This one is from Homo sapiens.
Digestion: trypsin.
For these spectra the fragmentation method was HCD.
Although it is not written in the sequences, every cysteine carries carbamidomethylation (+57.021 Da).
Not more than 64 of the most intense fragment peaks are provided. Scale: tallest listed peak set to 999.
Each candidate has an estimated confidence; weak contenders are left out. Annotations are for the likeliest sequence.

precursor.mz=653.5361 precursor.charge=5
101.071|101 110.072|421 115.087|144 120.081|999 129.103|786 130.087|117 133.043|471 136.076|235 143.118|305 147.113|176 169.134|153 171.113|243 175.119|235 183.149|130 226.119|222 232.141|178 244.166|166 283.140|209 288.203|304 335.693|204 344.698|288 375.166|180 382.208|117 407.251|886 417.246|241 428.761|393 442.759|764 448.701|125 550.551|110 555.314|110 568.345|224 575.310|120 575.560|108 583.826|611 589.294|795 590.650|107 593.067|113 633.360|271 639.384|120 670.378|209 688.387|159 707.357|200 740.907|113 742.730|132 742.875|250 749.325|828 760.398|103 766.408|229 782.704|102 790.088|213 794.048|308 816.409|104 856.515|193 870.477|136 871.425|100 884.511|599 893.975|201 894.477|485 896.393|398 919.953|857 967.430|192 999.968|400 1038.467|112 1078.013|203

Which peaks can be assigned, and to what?
* 175.119 = y1+
* 288.203 = y2+
* 417.246 = y3+
* 589.294 = y5+
* 749.325 = y6+
* 375.166 = y6++
* 896.393 = y7+
* 448.701 = y7++
* 967.430 = y8+
* 1038.467 = y9+
* 871.425 = y15++
* 919.953 = y16++
* 999.968 = y17++
* 1078.013 = y19++
* 794.048 = y21+++
* 407.251 = b3+
* 688.387 = b6+
* 344.698 = b6++
* 884.511 = b8+
* 442.759 = b8++
* 555.314 = b10++
* 583.826 = b11++
* 633.360 = b12++
* 742.730 = b20+++
* 766.408 = b21+++
* 790.088 = b22+++
* 670.378 = b6-H2O+
* 335.693 = b6-H2O++
* 575.310 = b11-NH3++
* 856.515 = a8+
* 226.119 = int PQ
* 283.140 = int PQG
* 382.208 = int VPQG
* 101.071 = imm. Q
* 110.072 = imm. H
* 120.081 = imm. F
* 133.043 = imm. C(cam)

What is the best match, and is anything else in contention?
RLHPPSPVPQGVCPAHREPLAAFCGDELR
Confidence in the match: confident

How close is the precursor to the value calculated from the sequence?
A theoretical m/z of 653.5321 puts the error at +6.1 ppm.

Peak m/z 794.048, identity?
The peak at m/z 794.048 is y21+++: the last 21 residues (PQGVCPAHREPLAAFCGDELR), charge 3+.